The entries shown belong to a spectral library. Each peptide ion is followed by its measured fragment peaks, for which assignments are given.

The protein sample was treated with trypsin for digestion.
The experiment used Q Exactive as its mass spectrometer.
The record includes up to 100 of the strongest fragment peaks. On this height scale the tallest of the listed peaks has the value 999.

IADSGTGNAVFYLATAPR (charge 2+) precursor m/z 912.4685
129.102 180
130.086 54
136.075 105 imm. Y
143.118 57 internal-AV-28
147.113 84
157.133 202 a2
159.092 67
169.097 55 internal-AP
169.133 54
171.113 70 internal-AV
173.093 27 internal-AT
175.119 239 y1
183.149 34
185.128 215 b2
185.165 65
187.072 31 internal-AD
197.128 81
200.139 32
201.123 70
203.066 65 internal-DS
213.159 47
215.139 76
226.118 30
228.098 63
228.134 56
229.118 32
230.077 111
231.114 30
242.150 69
243.109 32 internal-GNA
243.134 55
244.166 114
249.123 28
255.145 161 y2-17
268.165 61
272.171 279 y2
273.119 28 internal-TGN
274.102 30 internal-ADS
299.171 56
300.154 219 b3
313.114 70
343.123 29
343.163 50
343.208 210 y3
387.189 32 b4
400.146 52
400.229 88
414.159 97
444.201 27
444.256 260 y4
470.198 28
471.185 60
482.237 29
488.211 55
500.243 31
515.294 435 y5
527.247 59 b6-18
568.201 76
586.210 29
603.235 70
608.769 122
616.276 30
628.378 287 y6
698.316 31 b8-18
724.003 51
757.380 28
760.690 32
764.392 28
770.340 58
787.355 102 b9
791.441 460 y7
868.408 65 b10-18
926.501 79
938.507 999 y8
964.976 80
1004.476 65
1006.493 31
1025.672 31
1030.530 81
1032.414 68
1037.577 585 y9
1047.551 27
1081.516 27
1101.521 28
1108.614 386 y10
1145.548 60
1152.532 55
1216.534 150
1222.664 260 y11
1279.679 410 y12
1329.602 30
1330.624 51
1380.723 172 y13
1381.720 172 y13 13C
1420.710 57 y14-17
1437.747 204 y14
1524.773 108 y15
1525.797 128
1639.811 70 y16
1640.812 107 y16 13C
ID confidence: very strong

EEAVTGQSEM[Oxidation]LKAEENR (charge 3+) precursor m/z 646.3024
136.076 40
143.118 341 internal-AV-28
147.113 42
158.093 49 y1-17
159.077 83 internal-TG
167.082 83
168.066 57
171.113 78 internal-AV
173.091 54 internal-EA-28
173.128 55 internal-VT-28
175.119 303 y1
176.103 60
186.088 90 internal-GQ
195.076 199
201.087 81 internal-EA
201.123 245 internal-VT
213.087 254
221.128 177
231.098 648 a2
241.082 616 b2-18
254.151 57
259.093 610 b2
272.170 246
273.118 50 internal-GQS
284.125 314
287.137 89 internal-TGQ
289.162 500 y2
312.119 740 b3-18
330.130 411 b3
331.130 59
383.193 396
411.187 108 b4-18
418.204 329 y3
512.235 221 b5-18
523.309 72
547.249 317 y4
579.789 191 y10-64^2
611.790 254 y10^2
612.294 286 y10^2 13C
618.282 999 y5
635.310 97
635.812 110
667.315 194 y11-17^2
672.328 446 y12-64^2
675.818 93 y11^2
695.828 72 b13^2
704.332 708 y12^2
714.350 82
714.841 70
722.854 875 y13-64^2
745.849 182 y13-18^2
746.375 463 y6
754.856 831 y13^2
755.356 880 y13^2 13C
772.385 161 y14-64^2
804.383 70 y14^2
804.888 186
808.408 81
839.907 172 y15^2
859.463 330 y7
942.502 192 y8-64
1006.496 88 y8
1135.549 78 y9
1158.575 244 y10-64
1222.561 86 y10
1223.581 106
ID confidence: very strong